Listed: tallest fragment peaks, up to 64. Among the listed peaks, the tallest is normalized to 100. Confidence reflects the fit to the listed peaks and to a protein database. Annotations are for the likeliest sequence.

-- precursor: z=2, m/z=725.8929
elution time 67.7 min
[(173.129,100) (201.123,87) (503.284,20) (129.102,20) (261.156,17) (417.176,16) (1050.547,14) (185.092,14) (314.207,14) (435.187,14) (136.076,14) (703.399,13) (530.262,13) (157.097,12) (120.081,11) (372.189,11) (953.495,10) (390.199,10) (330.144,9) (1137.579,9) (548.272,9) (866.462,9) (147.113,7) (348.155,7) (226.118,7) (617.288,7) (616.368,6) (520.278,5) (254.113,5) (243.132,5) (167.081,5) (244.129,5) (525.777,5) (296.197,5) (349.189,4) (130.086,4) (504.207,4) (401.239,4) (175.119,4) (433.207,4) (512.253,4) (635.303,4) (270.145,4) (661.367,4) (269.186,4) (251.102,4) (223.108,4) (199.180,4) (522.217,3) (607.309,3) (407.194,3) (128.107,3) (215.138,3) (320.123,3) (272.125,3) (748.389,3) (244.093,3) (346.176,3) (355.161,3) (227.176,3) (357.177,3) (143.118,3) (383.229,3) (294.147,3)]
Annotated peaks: 129.102 -> y1-H2O, 130.086 -> y1-NH3, 136.076 -> imm Y, 147.113 -> y1, 157.097 -> SP-CO internal, 167.081 -> SP-H2O internal, 173.129 -> a2, 185.092 -> SP internal, 199.180 -> LI-CO internal, 201.123 -> b2, 215.138 -> IE-CO internal, 223.108 -> SY-CO internal, 227.176 -> LI internal, 243.132 -> IE internal, 244.093 -> EN internal, 244.129 -> y2-NH3, 251.102 -> SY internal, 254.113 -> SPS-H2O internal, 261.156 -> y2, 272.125 -> SPS internal, 296.197 -> b3-H2O, 314.207 -> b3, 330.144 -> PSY-H2O internal, 348.155 -> PSY internal, 357.177 -> IEN internal, 372.189 -> y3-H2O, 383.229 -> b4-H2O, 390.199 -> y3, 401.239 -> b4, 435.187 -> SPSY internal, 503.284 -> y4, 525.777 -> y9 2+, 548.272 -> PSYSI internal, 616.368 -> y5, 703.399 -> y6, 748.389 -> b7, 866.462 -> y7, 953.495 -> y8, 1050.547 -> y9, 1137.579 -> y10
Candidate: SLISPSYSIIENK, 99%
PTMs: none
Chemical formula: C65H107N15O22
Intensity explained: 80%
Bond coverage: 11 of 12
Source protein: DUF1007 domain-containing protein (TDE_0115, Q73RH3)
Protein positions: 166-178
Order not fixed by the main ion series: S1-L2

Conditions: The sample originates from Treponema denticola ATCC 35405. The sample: strain: ATCC 35405. The protease used was trypsin. Instrument used: Q Exactive.